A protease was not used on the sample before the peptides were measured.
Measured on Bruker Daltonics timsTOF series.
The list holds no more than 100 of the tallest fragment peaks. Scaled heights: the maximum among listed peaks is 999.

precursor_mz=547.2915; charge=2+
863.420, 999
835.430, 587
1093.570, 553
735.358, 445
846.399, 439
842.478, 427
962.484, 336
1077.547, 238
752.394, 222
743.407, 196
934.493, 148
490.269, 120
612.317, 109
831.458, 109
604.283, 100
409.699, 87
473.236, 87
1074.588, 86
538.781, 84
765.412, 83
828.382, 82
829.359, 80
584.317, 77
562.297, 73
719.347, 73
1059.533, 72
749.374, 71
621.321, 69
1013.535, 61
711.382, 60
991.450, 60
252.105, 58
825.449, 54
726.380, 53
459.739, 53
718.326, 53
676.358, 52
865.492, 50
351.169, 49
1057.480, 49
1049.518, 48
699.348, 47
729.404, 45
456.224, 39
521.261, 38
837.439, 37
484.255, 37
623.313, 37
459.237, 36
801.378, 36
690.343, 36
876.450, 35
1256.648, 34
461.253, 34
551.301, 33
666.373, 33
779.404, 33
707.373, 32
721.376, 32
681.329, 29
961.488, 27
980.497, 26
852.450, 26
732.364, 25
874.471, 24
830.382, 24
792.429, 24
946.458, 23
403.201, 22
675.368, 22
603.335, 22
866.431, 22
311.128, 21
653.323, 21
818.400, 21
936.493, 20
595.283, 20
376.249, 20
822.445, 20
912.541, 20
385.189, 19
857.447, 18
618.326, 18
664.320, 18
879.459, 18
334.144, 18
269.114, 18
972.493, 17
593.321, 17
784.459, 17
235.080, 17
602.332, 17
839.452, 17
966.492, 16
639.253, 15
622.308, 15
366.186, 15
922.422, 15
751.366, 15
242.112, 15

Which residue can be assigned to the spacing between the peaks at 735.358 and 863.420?
Gap: 128.062 | Match: glutamine (Q) | Residue mass: 128.059

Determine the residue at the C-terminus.
Leucine or isoleucine, symbol L/I.

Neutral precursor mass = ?
It is 1092.568 Da, since (m/z − 1.00728) × 2 gives that value.

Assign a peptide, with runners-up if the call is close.
NHVRNNQVL, 0.99

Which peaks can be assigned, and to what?
235.080 [b2-NH3], 252.105 [b2], 334.144 [b3-NH3], 351.169 [b3], 385.189 [RNN internal], 473.236 [b8-NH3++], 484.255 [VRNN internal], 490.269 [y8++], 538.781 [precursor-NH3++], 593.321 [a5], 604.283 [b5-NH3], 621.321 [b5], 707.373 [a6], 718.326 [b6-NH3], 726.380 [y6-NH3], 735.358 [b6], 743.407 [y6], 825.449 [y7-NH3], 835.430 [a7], 842.478 [y7], 846.399 [b7-NH3], 863.420 [b7], 934.493 [a8], 962.484 [b8], 1093.570 [precursor]